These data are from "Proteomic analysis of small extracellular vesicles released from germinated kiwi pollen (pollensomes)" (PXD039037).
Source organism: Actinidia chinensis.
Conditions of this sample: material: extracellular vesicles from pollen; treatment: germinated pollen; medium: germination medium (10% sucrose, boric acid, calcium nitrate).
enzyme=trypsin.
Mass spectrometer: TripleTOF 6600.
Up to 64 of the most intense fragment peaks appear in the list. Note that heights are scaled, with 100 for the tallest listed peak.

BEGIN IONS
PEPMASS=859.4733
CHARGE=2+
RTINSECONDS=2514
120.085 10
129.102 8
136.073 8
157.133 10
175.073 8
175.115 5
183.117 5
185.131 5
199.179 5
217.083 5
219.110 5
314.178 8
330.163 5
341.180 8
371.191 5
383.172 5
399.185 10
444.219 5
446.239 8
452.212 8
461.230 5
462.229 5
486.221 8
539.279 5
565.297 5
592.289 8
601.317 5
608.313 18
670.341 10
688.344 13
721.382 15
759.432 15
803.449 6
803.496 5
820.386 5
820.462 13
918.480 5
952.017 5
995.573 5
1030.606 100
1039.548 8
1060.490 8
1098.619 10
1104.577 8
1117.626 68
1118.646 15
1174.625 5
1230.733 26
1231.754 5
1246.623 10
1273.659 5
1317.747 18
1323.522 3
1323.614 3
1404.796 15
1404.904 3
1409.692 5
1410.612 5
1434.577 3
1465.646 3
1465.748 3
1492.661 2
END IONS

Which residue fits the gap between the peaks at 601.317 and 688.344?
The interval measures 87.027 and matches serine (S), residue mass 87.032.

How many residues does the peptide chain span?
A total of 16 residues.

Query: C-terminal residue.
R (arginine).

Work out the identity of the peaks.
157.13: a2
185.13: b2
217.08: int ES
219.11: int FA
330.16: int LES
444.22: y4-NH3
601.32: b6
608.31: y5
670.34: b7-H2O
688.34: b7
803.45: y7-NH3
820.46: y7
1030.61: y9
1117.63: y10
1230.73: y11
1317.75: y12
1404.80: y13

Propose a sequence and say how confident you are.
1) ALESSLSPIVIFATNR (confidence 0.99)

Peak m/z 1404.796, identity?
The identity of the m/z 1404.796 peak is y13: the last 13 residues (SSLSPIVIFATNR), charge 1+.

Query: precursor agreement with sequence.
The calculated m/z comes out at 859.4778, for an error of -5.2 ppm.